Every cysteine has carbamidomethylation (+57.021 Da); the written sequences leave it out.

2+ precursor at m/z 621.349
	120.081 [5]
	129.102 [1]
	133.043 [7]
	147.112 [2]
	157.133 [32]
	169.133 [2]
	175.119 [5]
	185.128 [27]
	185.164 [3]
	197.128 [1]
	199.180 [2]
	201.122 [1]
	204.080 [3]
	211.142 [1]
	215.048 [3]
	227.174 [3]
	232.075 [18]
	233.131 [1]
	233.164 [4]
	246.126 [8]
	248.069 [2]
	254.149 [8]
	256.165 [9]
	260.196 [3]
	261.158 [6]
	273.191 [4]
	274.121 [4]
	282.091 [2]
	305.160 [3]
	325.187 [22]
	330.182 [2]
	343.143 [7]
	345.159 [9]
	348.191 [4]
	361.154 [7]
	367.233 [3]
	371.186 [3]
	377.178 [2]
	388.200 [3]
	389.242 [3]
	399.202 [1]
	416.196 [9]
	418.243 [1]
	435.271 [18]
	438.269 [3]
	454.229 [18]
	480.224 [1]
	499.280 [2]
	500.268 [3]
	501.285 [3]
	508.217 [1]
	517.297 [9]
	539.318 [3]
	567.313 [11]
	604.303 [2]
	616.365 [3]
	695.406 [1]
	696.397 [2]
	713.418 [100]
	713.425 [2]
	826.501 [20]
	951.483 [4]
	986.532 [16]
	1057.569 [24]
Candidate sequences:
* ALACIPVQELK	99%
Modifications: only the fixed ones
Monoisotopic mass: 1240.6849 Da
Intensity explained: 75%
Cleavages seen: 9 of 10
Ion assignments: [(713.42, "y6"), (157.13, "a2"), (185.13, "b2"), (1057.57, "y9"), (325.19, "internal-PVQ"), (826.50, "y7"), (454.23, "internal-PVQE"), (232.08, "internal-AC"), (986.53, "y8"), (567.31, "internal-PVQEL"), (416.20, "b4"), (256.17, "b3"), (345.16, "internal-LAC"), (517.30, "y4"), (246.13, "internal-CI-CO"), (133.04, "C(cam) immonium"), (274.12, "internal-CI"), (388.20, "a4"), (616.37, "y5"), (204.08, "internal-AC-CO"), (438.27, "internal-IPVQ"), (500.27, "y4-NH3"), (389.24, "y3"), (260.20, "y2"), (696.40, "y6-NH3"), (147.11, "y1"), (169.13, "internal-PV-CO"), (695.41, "y6-H2O"), (197.13, "internal-PV"), (211.14, "internal-IP"), (129.10, "y1-H2O")]

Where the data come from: Enzyme: trypsin. MS/MS acquired on Orbitrap Fusion Lumos.